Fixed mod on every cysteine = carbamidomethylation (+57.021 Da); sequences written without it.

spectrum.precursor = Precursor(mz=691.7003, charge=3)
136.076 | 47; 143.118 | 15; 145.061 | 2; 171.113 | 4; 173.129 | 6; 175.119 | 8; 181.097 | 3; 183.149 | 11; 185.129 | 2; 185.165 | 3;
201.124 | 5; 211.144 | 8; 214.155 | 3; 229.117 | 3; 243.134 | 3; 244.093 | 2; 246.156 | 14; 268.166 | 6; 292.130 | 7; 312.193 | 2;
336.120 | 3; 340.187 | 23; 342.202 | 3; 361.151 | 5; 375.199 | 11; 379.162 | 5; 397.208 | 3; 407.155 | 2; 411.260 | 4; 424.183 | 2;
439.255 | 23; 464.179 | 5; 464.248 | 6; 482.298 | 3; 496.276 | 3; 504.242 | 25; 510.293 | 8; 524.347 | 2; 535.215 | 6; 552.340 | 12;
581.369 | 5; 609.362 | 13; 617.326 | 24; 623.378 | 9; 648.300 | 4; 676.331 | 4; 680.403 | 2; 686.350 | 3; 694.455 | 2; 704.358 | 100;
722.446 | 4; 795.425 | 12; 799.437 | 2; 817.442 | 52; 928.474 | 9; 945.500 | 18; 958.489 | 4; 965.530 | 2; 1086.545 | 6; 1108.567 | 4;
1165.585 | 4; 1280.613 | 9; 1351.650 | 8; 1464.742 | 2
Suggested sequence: GLPLEVIAN[+0.9840]GYQISLEEAR
Confidence: 99%
Modified residues: deamidation on N9; Chemical formula: C92H149N23O31; Monoisotopic mass: 2072.0790 Da; Share of listed intensity explained: 89%; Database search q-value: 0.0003
Fragment matches:
* 175.119 = y1 +R
* 246.156 = y2 +A
* 375.199 = y3 +E
* 504.242 = y4 +E
* 617.326 = y5 +L
* 704.358 = y6 +S
* 817.442 = y7 +I
* 945.500 = y8 +Q
* 1108.567 = y9 +Y
* 1165.585 = y10 +G
* 1280.613 = y11 +N[+0.9840]
* 1351.650 = y12 +A
* 676.331 = y12++
* 1464.742 = y13 +I
* 171.113 = b2 +GL
* 268.166 = b3 +P
* 510.293 = b5 +LE
* 609.362 = b6 +V
* 722.446 = b7 +I
* 965.530 = b10 +AN[+0.9840]G
* 686.350 = y6-H2O
* 799.437 = y7-H2O
* 928.474 = y8-NH3
* 464.248 = y8-H2O++
* 143.118 = a2
* 482.298 = a5
* 581.369 = a6
* 694.455 = a7
* 173.129 = internal-IS-CO
* 183.149 = internal-LP-CO
* 185.129 = internal-IA
* 201.124 = internal-IS
* 211.144 = internal-LP
* 229.117 = internal-EV
* 243.134 = internal-LE
* 244.093 = internal-AN[+0.9840]G
* 292.130 = internal-YQ
* 336.120 = internal-N[+0.9840]GY
* 340.187 = internal-PLE
* 342.202 = internal-LEV
* 407.155 = internal-AN[+0.9840]GY
* 439.255 = internal-PLEV
* 464.179 = internal-N[+0.9840]GYQ
* 552.340 = internal-PLEVI
* 623.378 = internal-PLEVIA
* 136.076 = Y immonium

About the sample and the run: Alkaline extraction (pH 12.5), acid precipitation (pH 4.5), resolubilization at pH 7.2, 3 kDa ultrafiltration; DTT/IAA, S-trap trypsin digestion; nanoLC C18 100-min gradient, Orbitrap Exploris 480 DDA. Recorded for this sample: organism: Brassica napus; material: rapeseed protein isolate; extract: alkaline extraction, acid precipitation, soluble at pH 7.2, ultrafiltration 3 kDa. Enzymatic digestion was performed using trypsin. The instrument in this experiment was Orbitrap Exploris 480; ions were fragmented by HCD.